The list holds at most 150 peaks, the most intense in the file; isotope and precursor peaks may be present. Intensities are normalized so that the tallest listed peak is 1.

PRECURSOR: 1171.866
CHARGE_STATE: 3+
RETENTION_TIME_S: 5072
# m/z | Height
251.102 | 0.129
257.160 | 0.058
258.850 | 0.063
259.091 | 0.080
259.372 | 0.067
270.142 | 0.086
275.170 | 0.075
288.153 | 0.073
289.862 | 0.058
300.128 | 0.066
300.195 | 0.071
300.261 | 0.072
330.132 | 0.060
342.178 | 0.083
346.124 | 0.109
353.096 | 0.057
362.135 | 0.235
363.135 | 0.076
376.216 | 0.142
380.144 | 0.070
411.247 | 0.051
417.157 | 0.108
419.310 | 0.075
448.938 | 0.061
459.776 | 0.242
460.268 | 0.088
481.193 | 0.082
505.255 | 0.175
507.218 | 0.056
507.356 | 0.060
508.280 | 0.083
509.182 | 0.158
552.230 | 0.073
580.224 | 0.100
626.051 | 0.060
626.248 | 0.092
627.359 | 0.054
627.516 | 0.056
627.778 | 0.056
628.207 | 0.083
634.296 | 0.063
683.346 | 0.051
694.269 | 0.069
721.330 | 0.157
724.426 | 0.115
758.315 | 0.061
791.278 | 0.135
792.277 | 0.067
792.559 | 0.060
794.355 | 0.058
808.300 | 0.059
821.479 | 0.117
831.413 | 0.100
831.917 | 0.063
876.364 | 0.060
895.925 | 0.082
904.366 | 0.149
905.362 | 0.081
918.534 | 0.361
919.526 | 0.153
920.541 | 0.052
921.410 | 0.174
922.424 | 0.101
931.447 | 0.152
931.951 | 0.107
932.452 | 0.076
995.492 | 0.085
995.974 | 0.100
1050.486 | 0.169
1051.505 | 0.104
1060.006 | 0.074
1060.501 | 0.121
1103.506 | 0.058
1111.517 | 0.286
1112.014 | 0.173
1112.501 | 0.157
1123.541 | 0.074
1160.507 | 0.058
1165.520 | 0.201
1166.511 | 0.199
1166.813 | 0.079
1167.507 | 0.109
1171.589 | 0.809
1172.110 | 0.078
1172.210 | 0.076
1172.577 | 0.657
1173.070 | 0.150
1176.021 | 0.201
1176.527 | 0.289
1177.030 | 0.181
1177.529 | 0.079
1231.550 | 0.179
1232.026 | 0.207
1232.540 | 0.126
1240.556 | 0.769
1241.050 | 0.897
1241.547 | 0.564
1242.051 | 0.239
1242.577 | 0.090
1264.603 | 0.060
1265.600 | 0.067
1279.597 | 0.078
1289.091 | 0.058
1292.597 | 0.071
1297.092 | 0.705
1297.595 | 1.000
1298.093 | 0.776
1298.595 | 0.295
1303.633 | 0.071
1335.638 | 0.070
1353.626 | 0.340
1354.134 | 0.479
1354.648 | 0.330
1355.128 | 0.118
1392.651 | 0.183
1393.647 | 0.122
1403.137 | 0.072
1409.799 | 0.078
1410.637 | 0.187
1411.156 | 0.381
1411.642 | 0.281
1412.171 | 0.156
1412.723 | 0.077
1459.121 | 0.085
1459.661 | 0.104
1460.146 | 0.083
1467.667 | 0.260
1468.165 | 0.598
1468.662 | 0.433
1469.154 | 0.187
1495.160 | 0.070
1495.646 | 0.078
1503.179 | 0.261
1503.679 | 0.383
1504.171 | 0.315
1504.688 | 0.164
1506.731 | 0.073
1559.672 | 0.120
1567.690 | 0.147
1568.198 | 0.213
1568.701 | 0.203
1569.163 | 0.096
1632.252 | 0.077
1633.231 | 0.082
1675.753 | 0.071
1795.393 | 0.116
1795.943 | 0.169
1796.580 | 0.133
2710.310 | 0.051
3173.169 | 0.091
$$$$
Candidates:
1. YSEEANNLIEECEQAERLGAVDESLSEETQK: confident, 99%
Modified residues: none; Molecular formula: C144H229N39O61S; Calculated monoisotopic mass: 3512.5737 Da; Bonds covered: 27 of 30; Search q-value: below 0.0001; Protein's organism: Homo sapiens; Precursor neutral mass: 3512.576 Da; Residues the ladder does not order: R17-L18, S24-L25, Q30-K31
Fragment assignments:
| m/z | ion |
|---|---|
| 275.170 | y2 +QK |
| 376.216 | y3 +T |
| 505.255 | y4 +E |
| 634.296 | y5 +E |
| 721.330 | y6 +S |
| 1050.486 | y9 +ESL |
| 1165.520 | y10 +D |
| 1264.603 | y11 +V |
| 1335.638 | y12 +A |
| 1392.651 | y13 +G |
| 831.413 | y15(2+) +RL |
| 895.925 | y16(2+) +E |
| 931.447 | y17(2+) +A |
| 995.492 | y18(2+) +Q |
| 1060.006 | y19(2+) +E |
| 1111.517 | y20(2+) +C |
| 1176.021 | y21(2+) +E |
| 1240.556 | y22(2+) +E |
| 1353.626 | y24(2+) +LI |
| 1410.637 | y25(2+) +N |
| 1467.667 | y26(2+) +N |
| 1503.179 | y27(2+) +A |
| 1567.690 | y28(2+) +E |
| 1632.252 | y29(2+) +E |
| 1675.753 | y30(2+) +S |
| 251.102 | b2 +YS |
| 380.144 | b3 +E |
| 509.182 | b4 +E |
| 580.224 | b5 +A |
| 694.269 | b6 +N |
| 808.300 | b7 +N |
| 921.410 | b8 +L |
| 1297.092 | b23(2+) |
| 257.160 | y2-H2O |
| 1051.505 | y19-NH3(2+) |
| 1231.550 | y22-H2O(2+) |
| 1232.026 | y22-NH3(2+) |
| 362.135 | b3-H2O |
| 791.278 | b7-NH3 |
| 904.366 | b8-NH3 |
| 481.193 | a4 |
| 552.230 | a5 |
| 259.091 | internal EE |
| 270.142 | internal SLS-H2O |
| 288.153 | internal SLS |
| 300.128 | internal ANN |
| 342.178 | internal NNL |
| 346.124 | internal SEE |
| 417.157 | internal SEEA |
| 363.135 | b3-H2O+i |
| 792.277 | b7-NH3+i |
| 831.917 | y15(2+)+i |
| 905.362 | b8-NH3+i |
| 931.951 | y17(2+)+i |
| 932.452 | y17(2+)+2i |
| 1060.501 | y19(2+)+i |
| 1112.014 | y20(2+)+i |
| 1176.527 | y21(2+)+i |
| 1177.030 | y21(2+)+2i |
| 1177.529 | y21(2+)+3i |
| 1241.050 | y22(2+)+i |
| 1241.547 | y22(2+)+2i |
| 1242.051 | y22(2+)+3i |
| 1265.600 | y11+i |
| 1297.595 | b23(2+)+i |
| 1298.093 | b23(2+)+2i |
| 1298.595 | b23(2+)+3i |
| 1354.134 | y24(2+)+i |
| 1393.647 | y13+i |
| 1468.165 | y26(2+)+i |
| 1468.662 | y26(2+)+2i |
| 1469.154 | y26(2+)+3i |
| 1503.679 | y27(2+)+i |
| 1504.171 | y27(2+)+2i |
| 1568.198 | y28(2+)+i |
| 1568.701 | y28(2+)+2i |

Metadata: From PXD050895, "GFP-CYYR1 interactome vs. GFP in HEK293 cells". Source organism: Homo sapiens. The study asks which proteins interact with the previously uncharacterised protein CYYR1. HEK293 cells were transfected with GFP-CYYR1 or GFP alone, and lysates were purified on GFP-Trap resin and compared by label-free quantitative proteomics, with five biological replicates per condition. The sample: strain: HEK293; material: cell lysate; extract: GFP-Trap affinity pull-down. The proteins had been digested by trypsin. Run on Q Exactive HF-X, fragmented with HCD.